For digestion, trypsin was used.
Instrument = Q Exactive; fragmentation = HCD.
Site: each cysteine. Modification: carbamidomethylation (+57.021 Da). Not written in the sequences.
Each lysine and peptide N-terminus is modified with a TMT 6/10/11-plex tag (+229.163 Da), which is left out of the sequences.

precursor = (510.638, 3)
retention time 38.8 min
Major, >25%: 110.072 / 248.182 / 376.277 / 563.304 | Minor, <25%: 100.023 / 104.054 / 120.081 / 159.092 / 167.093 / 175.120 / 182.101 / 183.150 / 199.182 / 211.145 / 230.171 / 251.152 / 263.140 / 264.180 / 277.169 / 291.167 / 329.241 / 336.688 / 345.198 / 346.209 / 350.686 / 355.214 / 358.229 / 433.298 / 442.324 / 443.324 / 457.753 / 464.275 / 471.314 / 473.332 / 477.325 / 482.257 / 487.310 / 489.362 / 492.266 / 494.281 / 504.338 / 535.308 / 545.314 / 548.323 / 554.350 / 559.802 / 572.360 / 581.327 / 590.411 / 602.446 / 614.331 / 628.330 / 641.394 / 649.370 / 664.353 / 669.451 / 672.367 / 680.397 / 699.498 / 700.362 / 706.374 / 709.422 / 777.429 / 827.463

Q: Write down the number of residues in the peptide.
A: Residues: 9.

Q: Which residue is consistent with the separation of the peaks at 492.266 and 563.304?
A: The gap amounts to 71.038; the matching residue is alanine (A) at residue mass 71.037.

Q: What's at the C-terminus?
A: Residue: lysine (K).

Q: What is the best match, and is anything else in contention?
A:
1. DFAHMPLLK: firm, 99%

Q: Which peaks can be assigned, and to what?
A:
- 110.072: immonium H
- 563.304: b3
- 376.277: y1
- 230.171: cleaved tag
- 120.081: immonium F
- 489.362: y2
- 699.498: y4
- 492.266: b2
- 700.362: b4
- 602.446: y3
- 535.308: a3
- 183.150: int. PL-CO
- 672.367: a4
- 345.198: b1
- 350.686: b4++
- 104.054: immonium M
- 464.275: a2
- 211.145: int. PL
Likely also present: HDVVFLITK/3 at m/z 510.66, with y2 477.325, b2 482.257, b3 581.327, y3 590.411, b4 680.397, b5 827.463